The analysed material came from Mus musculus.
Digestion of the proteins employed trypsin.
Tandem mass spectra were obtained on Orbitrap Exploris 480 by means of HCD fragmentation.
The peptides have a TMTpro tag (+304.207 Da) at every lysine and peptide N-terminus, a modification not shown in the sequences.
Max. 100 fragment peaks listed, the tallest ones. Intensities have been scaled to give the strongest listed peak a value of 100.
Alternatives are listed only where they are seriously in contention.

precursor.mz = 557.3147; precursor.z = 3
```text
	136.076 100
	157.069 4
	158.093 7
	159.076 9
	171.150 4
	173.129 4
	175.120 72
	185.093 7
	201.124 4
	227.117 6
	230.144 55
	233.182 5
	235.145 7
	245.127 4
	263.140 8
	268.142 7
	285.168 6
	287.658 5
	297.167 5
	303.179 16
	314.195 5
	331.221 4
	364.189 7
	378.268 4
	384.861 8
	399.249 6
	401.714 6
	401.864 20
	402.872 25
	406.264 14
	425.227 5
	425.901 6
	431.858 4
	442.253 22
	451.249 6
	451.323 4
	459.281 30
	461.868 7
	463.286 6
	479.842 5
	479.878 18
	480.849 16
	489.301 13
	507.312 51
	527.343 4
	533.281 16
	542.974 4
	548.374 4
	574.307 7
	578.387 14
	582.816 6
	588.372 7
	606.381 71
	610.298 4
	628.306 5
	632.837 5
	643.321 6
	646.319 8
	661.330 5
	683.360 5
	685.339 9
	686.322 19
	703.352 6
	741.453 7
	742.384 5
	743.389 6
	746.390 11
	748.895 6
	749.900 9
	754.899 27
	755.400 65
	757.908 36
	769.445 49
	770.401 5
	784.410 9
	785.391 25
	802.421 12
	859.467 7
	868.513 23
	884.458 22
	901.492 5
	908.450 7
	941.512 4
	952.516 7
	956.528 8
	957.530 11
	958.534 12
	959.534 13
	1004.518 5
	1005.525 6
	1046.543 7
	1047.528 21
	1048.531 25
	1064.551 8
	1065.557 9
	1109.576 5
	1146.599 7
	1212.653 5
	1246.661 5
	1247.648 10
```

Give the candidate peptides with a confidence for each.
TTVYVVEDQRR
Estimated confidence: 99%

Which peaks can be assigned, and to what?
136.08 is imm Y | 175.12 is y1 | 606.38 is b3 | 230.14 is y3 2+ | 507.31 is b2 | 769.45 is b4 | 459.28 is y3 | 785.39 is y6-NH3 | 1048.53 is y8-NH3 iso1 | 868.51 is b5 | 442.25 is y3-NH3 | 884.46 is y7-NH3 | 1047.53 is y8-NH3 | 686.32 is y5-NH3 | 406.26 is b1 | 578.39 is a3 | 489.30 is b2-H2O | 802.42 is y6 | 1247.65 is y10-NH3 | 1065.56 is y8 iso1 | 784.41 is y6-H2O | 685.34 is y5-H2O | 263.14 is int(VY) | 1064.55 is y8 | 574.31 is y4 | 364.19 is int(TVY) | 741.45 is a4 | 235.15 is int(VY-CO) | 588.37 is b3-H2O | 158.09 is y1-NH3 | 1046.54 is y8-H2O | 1146.60 is y9-NH3 | 451.25 is y7 2+ | 703.35 is y5 | 285.17 is int(QR) | 401.71 is y6 2+ | 632.84 is y10 2+ | 287.66 is y4 2+ | 901.49 is y7 | 314.20 is y2-NH3 | 1246.66 is y10-H2O | 173.13 is int(TV-CO) | 331.22 is y2 | 201.12 is int(TV) | 378.27 is a1

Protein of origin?
Cysteine-rich and transmembrane domain-containing protein 1 (Cystm1, Q8K353), residues 68 to 78.

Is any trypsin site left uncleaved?
The chain stayed uncut after R10, which makes 1.

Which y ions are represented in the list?
y1, y2, y3, y4, y5, y6, y7, y8 and y10.